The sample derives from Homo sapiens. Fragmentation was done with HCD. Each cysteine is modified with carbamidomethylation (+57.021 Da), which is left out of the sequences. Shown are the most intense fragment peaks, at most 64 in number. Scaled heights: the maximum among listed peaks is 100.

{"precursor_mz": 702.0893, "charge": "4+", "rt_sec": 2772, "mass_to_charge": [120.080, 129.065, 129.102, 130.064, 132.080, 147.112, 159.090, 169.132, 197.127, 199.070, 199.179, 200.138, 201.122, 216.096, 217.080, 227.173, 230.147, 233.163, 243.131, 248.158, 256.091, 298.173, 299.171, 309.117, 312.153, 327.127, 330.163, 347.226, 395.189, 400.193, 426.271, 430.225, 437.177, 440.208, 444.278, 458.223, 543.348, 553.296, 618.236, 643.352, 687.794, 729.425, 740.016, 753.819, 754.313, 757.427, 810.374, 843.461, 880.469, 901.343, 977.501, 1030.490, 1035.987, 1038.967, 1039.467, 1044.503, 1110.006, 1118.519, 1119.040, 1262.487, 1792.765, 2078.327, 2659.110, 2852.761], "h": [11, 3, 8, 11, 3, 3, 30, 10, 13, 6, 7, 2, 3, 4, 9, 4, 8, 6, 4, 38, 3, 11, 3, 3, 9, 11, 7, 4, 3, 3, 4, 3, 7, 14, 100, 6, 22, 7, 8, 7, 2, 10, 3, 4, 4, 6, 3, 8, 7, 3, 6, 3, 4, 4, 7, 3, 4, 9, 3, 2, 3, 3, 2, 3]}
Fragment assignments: 147.11: y1; 248.16: y2; 347.23: y3; 444.28: y4; 543.35: y5; 729.43: y6; 843.46: y7; 1044.50: y19 2+; 129.07: b2; 216.10: b3; 458.22: b5; 1038.97: b20 2+; 129.10: y1-H2O; 230.15: y2-H2O; 426.27: y4-H2O; 1035.99: y19-NH3 2+; 327.13: b4-H2O; 440.21: b5-H2O; 553.30: b6-H2O; 430.23: a5; 169.13: int VP-CO; 197.13: int VP; 199.07: int SE-H2O; 199.18: int LI-CO; 201.12: int SL; 217.08: int SE; 227.17: int LI; 243.13: int EL; 298.17: int PVT; 312.15: int SEL-H2O; 330.16: int SEL; 400.19: int NWV; 120.08: imm. F; 159.09: imm. W; 1039.47: b20 2+ isotope
Top hit: AGSELIFGGYDHSHFSGSLNWVPVTK, probability 90%
Mods: none
Elemental formula: C129H185N33O38
Theoretical neutral mass: 2804.3558 Da
Intensity explained: 76%
Bond coverage: 11 of 25
Source protein: Cathepsin E (CTSE, P14091)
Protein positions: 227-252
Measured neutral mass: 2804.328 Da